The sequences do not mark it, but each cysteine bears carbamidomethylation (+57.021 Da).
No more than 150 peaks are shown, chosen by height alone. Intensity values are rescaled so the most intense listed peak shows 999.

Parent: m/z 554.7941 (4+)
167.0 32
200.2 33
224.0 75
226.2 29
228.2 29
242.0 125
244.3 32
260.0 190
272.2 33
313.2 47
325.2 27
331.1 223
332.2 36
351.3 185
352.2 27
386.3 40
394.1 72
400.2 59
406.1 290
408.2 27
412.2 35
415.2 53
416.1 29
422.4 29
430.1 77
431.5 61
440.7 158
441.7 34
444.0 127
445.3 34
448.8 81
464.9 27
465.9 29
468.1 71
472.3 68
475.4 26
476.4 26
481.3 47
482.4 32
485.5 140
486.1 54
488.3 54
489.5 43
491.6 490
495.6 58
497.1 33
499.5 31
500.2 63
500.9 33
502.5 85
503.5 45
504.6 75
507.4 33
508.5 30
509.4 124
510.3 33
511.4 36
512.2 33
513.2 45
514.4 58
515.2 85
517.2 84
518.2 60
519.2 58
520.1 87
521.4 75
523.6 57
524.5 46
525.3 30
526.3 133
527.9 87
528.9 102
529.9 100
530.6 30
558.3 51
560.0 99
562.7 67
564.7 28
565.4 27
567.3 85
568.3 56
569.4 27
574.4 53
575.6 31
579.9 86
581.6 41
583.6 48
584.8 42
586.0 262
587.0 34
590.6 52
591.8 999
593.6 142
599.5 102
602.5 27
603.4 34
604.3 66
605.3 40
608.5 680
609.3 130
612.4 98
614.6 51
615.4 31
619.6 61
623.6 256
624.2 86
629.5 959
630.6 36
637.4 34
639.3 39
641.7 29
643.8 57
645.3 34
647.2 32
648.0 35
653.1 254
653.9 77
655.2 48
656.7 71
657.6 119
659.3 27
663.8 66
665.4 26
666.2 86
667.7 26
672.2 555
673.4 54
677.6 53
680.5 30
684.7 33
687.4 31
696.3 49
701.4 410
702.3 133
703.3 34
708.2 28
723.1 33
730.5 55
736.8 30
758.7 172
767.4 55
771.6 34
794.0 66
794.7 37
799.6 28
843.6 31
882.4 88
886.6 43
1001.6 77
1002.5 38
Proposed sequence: (fo)-SSGALSVDKKPTSTKPSSSAPR (prob. 70%); else SS(fo)GALSVDKKPTSTKPSSSAPR (prob. 10%); else S(fo)SGALSVDKKPTSTKPSSSAPR (prob. 10%)
The doubt is over which residue is modified.
Source protein: Microtubule-associated protein 4 (Map4, P27546)
Species: Mus musculus
Peak annotations (top candidate):
m/z 242.0: b3-H2O
m/z 260.0: b3
m/z 272.2: y2
m/z 331.1: b4
m/z 351.3: y7 2+
m/z 406.1: y12 3+
m/z 430.1: y4
m/z 444.0: b5
m/z 448.8: y13 3+
m/z 491.6: y14 3+
m/z 509.4: y10 2+
m/z 517.2: y5
m/z 560.0: y11 2+
m/z 591.8: y17 3+
m/z 604.3: y6
m/z 608.5: y12 2+
m/z 629.5: y18 3+
m/z 653.1: y19 3+
m/z 672.2: y13 2+ or y20 3+
m/z 701.4: y7
m/z 702.3: y7 isotope
m/z 758.7: b15 2+
m/z 1001.6: b10
m/z 1002.5: b10 isotope

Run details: The study's record names Mus musculus and Rattus norvegicus. Sample details: material: brain membrane fraction; treatment: affinity purification with anti-RTN4R; method: Orbitrap Elite, CID top10. Enzymatic digestion was performed using trypsin. The fragment scans are low resolution (about ±0.5 m/z).